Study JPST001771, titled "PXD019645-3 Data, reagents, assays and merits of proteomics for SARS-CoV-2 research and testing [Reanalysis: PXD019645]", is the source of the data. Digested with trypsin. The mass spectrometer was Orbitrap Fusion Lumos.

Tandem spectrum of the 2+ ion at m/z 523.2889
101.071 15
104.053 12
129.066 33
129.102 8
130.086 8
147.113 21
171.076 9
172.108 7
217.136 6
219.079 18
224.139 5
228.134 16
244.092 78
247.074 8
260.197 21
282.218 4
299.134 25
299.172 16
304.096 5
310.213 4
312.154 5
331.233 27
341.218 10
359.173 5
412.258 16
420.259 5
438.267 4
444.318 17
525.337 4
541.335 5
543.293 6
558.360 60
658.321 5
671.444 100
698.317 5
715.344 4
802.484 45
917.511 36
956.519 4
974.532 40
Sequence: AGDMLNLALK (99%)
Calculated mass: 1044.5638 Da
Error: -0.5 ppm
Explained intensity: 88%
Fragment matches: a2 101.071, immonium M 104.053, b2 129.066, y1-H2O 129.102, y1-NH3 130.086, y1 147.113, int DM-CO 219.079, int LN 228.134, b3 244.092, int DM 247.074, y2 260.197, int NLA 299.172, int GDM 304.096, y3 331.233, int LNL 341.218, int MLN 359.173, int LNLA 412.258, y4 444.318, y5-NH3 541.335, y5 558.360, y6 671.444, b7-NH3 698.317, b7 715.344, y7 802.484, y8 917.511, y9-H2O 956.519, y9 974.532